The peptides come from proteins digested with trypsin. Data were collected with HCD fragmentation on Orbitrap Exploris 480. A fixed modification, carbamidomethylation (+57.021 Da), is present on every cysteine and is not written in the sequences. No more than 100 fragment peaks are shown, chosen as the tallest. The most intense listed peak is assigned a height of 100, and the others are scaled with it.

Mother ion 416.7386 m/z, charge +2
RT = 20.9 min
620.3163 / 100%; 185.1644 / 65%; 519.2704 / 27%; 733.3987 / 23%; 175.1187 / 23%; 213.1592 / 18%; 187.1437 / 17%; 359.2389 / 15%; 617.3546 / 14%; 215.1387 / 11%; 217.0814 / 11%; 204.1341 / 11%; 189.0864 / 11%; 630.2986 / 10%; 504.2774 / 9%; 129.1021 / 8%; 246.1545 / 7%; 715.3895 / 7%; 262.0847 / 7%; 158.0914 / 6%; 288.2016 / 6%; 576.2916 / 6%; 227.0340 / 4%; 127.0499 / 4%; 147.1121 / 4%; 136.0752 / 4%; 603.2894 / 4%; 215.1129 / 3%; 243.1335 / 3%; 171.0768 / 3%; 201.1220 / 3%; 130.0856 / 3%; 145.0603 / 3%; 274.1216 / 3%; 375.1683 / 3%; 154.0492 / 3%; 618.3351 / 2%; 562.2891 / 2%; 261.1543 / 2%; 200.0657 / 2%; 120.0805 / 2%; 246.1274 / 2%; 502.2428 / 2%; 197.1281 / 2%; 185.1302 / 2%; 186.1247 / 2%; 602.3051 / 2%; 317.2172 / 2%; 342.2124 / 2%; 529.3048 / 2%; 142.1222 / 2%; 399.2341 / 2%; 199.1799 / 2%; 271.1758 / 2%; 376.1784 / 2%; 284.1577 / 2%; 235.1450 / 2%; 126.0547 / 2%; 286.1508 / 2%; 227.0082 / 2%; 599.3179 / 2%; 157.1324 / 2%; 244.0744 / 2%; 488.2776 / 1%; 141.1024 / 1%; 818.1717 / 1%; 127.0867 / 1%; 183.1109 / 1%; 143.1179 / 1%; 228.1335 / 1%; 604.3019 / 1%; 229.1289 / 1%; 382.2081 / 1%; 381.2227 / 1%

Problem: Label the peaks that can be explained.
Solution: y5 = 620.3163 | a2 = 185.1644 | y4 = 519.2704 | y6 = 733.3987 | y1 = 175.1187 | b2 = 213.1592 | int. LT-CO = 187.1437 | y3 = 359.2389 | int. LT = 215.1387 | y2 = 246.1545 | y6-H2O = 715.3895 | int. TC = 262.0847 | y1-NH3 = 158.0914 | y5-NH3 = 603.2894 | int. CL = 274.1216 | int. LTC = 375.1683 | int. CL-CO = 246.1274 | y4-NH3 = 502.2428 | int. LT-H2O = 197.1281 | y5-H2O = 602.3051 | y3-NH3 = 342.2124 | int. TC-H2O = 244.0744 | y2-NH3 = 229.1289

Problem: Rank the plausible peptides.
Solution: VLTCLAR, probability 99%

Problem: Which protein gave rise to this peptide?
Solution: DNA-directed RNA polymerase I subunit RPA1 (POLR1A, O95602), residues 777 to 783.

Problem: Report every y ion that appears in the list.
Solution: y1, y2, y3, y4, y5 and y6.

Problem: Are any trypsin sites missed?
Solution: Missed cleavages: none.